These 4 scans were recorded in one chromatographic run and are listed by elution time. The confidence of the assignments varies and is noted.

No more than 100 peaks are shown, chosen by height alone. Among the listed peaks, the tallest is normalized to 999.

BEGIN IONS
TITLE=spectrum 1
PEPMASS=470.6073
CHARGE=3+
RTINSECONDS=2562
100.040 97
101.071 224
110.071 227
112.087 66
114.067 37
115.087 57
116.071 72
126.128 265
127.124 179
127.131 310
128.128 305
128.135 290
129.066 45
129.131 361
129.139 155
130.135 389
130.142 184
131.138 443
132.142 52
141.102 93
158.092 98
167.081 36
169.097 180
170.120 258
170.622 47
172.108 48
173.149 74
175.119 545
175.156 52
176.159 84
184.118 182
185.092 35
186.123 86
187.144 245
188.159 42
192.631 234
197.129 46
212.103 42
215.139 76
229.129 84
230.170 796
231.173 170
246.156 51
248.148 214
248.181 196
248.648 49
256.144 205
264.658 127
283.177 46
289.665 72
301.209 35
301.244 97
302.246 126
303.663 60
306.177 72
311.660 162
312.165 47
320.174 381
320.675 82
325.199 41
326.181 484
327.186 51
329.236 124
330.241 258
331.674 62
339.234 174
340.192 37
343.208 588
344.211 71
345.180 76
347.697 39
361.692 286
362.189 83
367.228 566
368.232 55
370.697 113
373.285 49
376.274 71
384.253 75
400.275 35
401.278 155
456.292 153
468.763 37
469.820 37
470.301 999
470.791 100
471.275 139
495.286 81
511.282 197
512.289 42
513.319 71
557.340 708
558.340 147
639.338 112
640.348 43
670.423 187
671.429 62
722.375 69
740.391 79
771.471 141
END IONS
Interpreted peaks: no ion series assigned
Best hit: no confident match
Neutral mass: 1408.800 Da

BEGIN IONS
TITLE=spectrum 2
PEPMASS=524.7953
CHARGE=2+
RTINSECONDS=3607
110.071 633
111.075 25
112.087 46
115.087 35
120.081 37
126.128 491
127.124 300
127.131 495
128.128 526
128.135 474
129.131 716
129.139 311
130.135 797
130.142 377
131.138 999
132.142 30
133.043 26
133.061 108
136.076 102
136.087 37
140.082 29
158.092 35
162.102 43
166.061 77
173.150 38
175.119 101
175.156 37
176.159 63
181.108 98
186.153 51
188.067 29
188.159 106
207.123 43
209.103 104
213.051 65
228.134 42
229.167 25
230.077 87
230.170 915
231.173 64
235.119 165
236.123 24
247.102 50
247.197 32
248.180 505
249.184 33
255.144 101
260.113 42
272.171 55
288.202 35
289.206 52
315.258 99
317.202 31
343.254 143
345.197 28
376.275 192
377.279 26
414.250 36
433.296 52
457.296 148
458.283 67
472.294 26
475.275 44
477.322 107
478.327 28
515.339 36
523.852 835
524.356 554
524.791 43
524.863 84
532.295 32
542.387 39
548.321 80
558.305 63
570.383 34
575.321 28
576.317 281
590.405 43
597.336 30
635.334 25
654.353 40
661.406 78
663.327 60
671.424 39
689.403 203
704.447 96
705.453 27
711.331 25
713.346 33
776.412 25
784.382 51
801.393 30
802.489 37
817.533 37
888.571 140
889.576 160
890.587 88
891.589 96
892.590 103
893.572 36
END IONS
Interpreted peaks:
y1 +N	133.061
y2 +N	247.102
b1 +(tmt)-S	317.202
b3 +TG	475.275
b4 +T	576.317
b5 +L	689.403
b6 +L	802.489
y2-NH3	230.077
b4-H2O	558.305
a1	289.206
a4	548.321
a5	661.406
p^2+	524.791
intact tag	230.170
reporter ion	126.128
reporter ion	127.124
reporter ion	127.131
reporter ion	128.128
reporter ion	128.135
reporter ion	129.131
reporter ion	129.139
reporter ion	130.135
reporter ion	130.142
reporter ion	131.138
reporter ion M+1	132.142
intact tag M+1	231.173
Best hit: (tmt)-STGTLLNN
Match probability: 0.80
Also possible: another sequence or form (0.20)
Neutral mass: 1047.576 Da

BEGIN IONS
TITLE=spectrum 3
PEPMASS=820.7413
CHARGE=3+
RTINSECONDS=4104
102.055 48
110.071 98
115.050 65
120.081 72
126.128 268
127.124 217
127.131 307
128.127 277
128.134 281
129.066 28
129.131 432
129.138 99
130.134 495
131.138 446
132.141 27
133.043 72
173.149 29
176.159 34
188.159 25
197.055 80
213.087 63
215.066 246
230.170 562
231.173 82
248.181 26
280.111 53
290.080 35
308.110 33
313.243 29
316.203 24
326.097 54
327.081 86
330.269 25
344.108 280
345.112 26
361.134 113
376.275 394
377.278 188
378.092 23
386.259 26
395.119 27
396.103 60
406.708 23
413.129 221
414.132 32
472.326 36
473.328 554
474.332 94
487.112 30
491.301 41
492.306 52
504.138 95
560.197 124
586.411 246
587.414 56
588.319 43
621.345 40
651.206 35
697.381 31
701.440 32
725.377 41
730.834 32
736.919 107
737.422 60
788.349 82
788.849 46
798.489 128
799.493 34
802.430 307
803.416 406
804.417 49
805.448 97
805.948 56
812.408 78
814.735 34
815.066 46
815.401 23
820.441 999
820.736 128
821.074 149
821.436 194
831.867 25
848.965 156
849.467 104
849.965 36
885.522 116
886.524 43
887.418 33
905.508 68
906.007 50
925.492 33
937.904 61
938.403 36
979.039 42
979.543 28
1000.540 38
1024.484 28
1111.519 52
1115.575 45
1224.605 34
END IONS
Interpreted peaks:
y1 +K(tmt)	376.275
y2 +P	473.328
y3 +L	586.411
y4 +D	701.440
y5 +P	798.489
y6 +S	885.522
y7 +D	1000.540
y8 +D	1115.575
b9^2+	730.834
b10^2+ +D	788.349
b11^2+ +S	831.867
b13^2+ +PD	937.904
p-H2O^3+	814.735
p^3+	820.736
imm E	102.055
imm H	110.071
imm F	120.081
imm C(cam)	133.043
intact tag	230.170
reporter ion	126.128
reporter ion	127.124
reporter ion	127.131
reporter ion	128.127
reporter ion	128.134
reporter ion	129.131
reporter ion	129.138
reporter ion	130.134
reporter ion	131.138
reporter ion M+1	132.141
intact tag M+1	231.173
y1 M+1	377.278
y2 M+1	474.332
y3 M+1	587.414
b10^2+ M+1	788.849
y5 M+1	799.493
p-H2O^3+ M+1	815.066
p-H2O^3+ M+2	815.401
p^3+ M+1	821.074
y6 M+1	886.524
b13^2+ M+1	938.403
Best hit: (tmt)-NEC(cam)FLSHK(succ)DDSPDLPK(tmt)
Match probability: 0.60
Also possible: another sequence or form (0.40)
Neutral mass: 2459.202 Da

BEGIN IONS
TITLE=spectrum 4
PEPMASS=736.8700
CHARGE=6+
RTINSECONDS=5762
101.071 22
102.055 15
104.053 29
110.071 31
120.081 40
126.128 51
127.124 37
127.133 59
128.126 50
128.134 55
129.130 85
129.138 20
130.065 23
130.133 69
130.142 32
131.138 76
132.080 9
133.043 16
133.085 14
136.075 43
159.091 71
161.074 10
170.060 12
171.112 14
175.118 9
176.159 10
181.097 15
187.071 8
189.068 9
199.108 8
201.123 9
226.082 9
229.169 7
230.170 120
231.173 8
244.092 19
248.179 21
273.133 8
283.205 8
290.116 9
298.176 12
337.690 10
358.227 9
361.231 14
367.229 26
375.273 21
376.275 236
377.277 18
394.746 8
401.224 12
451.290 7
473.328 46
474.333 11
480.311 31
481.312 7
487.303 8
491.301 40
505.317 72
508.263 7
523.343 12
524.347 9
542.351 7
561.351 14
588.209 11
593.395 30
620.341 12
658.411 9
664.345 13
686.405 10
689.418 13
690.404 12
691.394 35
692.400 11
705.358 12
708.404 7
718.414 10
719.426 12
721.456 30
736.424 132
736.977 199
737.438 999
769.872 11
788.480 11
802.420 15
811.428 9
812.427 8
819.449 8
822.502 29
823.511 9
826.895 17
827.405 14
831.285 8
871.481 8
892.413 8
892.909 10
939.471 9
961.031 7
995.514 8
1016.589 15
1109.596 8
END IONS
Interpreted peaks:
y1 +K(tmt)	376.275
y2 +E	505.317
y3 +W	691.394
y4 +Q	819.449
b1 +(tmt)-H	367.229
b2 +L	480.311
b3 +I	593.395
b4 +Q	721.456
b4^2+	361.231
b5 +T	822.502
b11^2+	705.358
b12^2+ +Q(deam)	769.872
b13^2+ +N	826.895
b14^2+ +M	892.413
y2-H2O	487.303
y3-NH3^2+	337.690
y4-NH3	802.420
y4-H2O^2+	401.224
internal-GM-CO	161.074
internal-IG	171.112
internal-TP-H2O	181.097
internal-GE	187.071
internal-GM	189.068
internal-TP	199.108
internal-TV	201.123
internal-Q(deam)N	244.092
internal-GMT	290.116
internal-PTV	298.176
internal-PSGC(cam)GE	588.209
imm Q	101.071
imm E	102.055
imm M	104.053
imm H	110.071
imm C(cam)	133.043
imm Y	136.075
imm W	159.091
intact tag	230.170
reporter ion	126.128
reporter ion	127.124
reporter ion	127.133
reporter ion	128.126
reporter ion	128.134
reporter ion	129.130
reporter ion	129.138
reporter ion	130.133
reporter ion	130.142
reporter ion	131.138
intact tag M+1	231.173
y1 M+1	377.277
b2 M+1	481.312
y3 M+1	692.400
b5 M+1	823.511
b14^2+ M+1	892.909
Best hit: (tmt)-HLIQTPSGC(cam)GEQ(deam)NMIGMTPTVIAVHYLDSTDQWEK(tmt)
Match probability: 0.65
Also possible: (tmt)-HLIQTPSGC(cam)GEQN(deam)MIGMTPTVIAVHYLDSTDQWEK(tmt) (0.20)
Neutral mass: 4415.176 Da

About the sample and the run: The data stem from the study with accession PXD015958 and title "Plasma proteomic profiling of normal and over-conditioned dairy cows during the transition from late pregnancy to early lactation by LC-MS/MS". The sample material stems from Bos taurus. The study asks how the plasma proteome of dairy cows changes during the transition from late pregnancy to early lactation, and whether it differs between over-conditioned (high body condition score) and normal cows. Plasma from 5 cows per group at days -49, +7 and +21 relative to calving was measured by TMT 10plex quantitative proteomics, with a pooled internal standard in each plex. Conditions of this sample: strain: Holstein; material: blood plasma. Proteolysis was carried out with trypsin. MS used: Q Exactive Plus.